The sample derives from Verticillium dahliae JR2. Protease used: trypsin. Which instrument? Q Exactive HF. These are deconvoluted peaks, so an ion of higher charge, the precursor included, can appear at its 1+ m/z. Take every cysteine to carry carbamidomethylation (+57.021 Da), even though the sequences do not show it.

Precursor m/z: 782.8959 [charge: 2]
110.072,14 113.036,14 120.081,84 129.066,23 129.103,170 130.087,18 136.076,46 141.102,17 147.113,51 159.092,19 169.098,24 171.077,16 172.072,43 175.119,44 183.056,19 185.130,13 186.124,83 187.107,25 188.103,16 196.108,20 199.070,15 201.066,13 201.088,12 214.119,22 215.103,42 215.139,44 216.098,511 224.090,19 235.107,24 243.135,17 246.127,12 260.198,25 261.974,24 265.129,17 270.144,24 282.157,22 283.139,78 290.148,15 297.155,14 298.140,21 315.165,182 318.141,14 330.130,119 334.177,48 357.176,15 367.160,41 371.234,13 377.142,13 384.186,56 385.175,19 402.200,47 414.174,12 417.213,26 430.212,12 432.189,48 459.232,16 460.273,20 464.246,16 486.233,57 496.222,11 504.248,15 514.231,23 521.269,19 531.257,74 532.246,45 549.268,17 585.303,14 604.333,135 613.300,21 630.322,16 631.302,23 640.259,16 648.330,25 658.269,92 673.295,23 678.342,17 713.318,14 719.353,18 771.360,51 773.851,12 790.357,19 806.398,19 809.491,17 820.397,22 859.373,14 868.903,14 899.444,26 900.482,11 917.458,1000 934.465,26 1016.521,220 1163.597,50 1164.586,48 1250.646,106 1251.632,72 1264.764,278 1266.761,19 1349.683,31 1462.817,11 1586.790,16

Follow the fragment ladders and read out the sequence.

The precursor ion at m/z 782.8959 carries charge 2+, so its neutral mass is 1563.777 Da.

Reading the y ions from the C-terminus, with water plus a proton (19.018) as the start:
y1 147.113: +128.095 = K
y2 260.198: +113.085 = L/I
y4 460.273: +200.075 = perhaps A + E (order unknown)
y6 604.333: +144.060 = perhaps G + S (order unknown)
y7 719.353: +115.020 = D
y8 820.397: +101.044 = T
y9 917.458: +97.061 = P
y10 1016.521: +99.063 = V
y11 1163.597: +147.076 = F
y12 1250.646: +87.049 = S
What is left from the last y ion to MH+: 314.14 = perhaps Q + W (order unknown)

b series | from N-terminus | start H+ (1.007):
b2 216.098: +215.091 = perhaps N + T, or Q + S (order unknown)
b3 315.165: +99.067 = V
b4 402.200: +87.035 = S
b5 549.268: +147.068 = F
b6 648.330: +99.062 = V

These singly charged ions give only part of the sequence: [215.091]VSFVPTD[144.060][200.075]LK. L is written for L/I.

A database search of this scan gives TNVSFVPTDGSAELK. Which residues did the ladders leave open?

Gap 215.091 -> TN (215.091)
Gap 144.060 -> GS (144.053)
Gap 200.075 -> AE (200.080)
The peptide's calculated mass is 1563.778 Da.

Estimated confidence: confident
Annotated peaks: 120.08 [F immonium] | 129.10 [y1-H2O] | 130.09 [y1-NH3] | 147.11 [y1] | 169.10 [VS-H2O internal] | 186.12 [NV-CO internal] | 187.11 [VS internal] | 188.10 [a2] | 199.07 [b2-NH3] | 201.09 [AE internal] | 214.12 [NV internal] | 215.14 [EL-CO internal] | 216.10 [b2] | 235.11 [SF internal] | 243.14 [EL internal] | 260.20 [y2] | 297.16 [b3-H2O] | 298.14 [b3-NH3] | 315.17 [b3] | 334.18 [VSF internal] | 371.23 [y3-H2O] | 384.19 [b4-H2O] | 385.18 [b4-NH3] | 402.20 [b4] | 459.23 [y9++] | 460.27 [y4] | 521.27 [a5] | 531.26 [b5-H2O] | 532.25 [b5-NH3] | 549.27 [b5] | 604.33 [y6] | 630.32 [b6-H2O] | 631.30 [b6-NH3] | 648.33 [b6] | 719.35 [y7] | 820.40 [y8] | 899.44 [y9-H2O] | 917.46 [y9] | 1016.52 [y10] | 1163.60 [y11] | 1250.65 [y12] | 1349.68 [y13]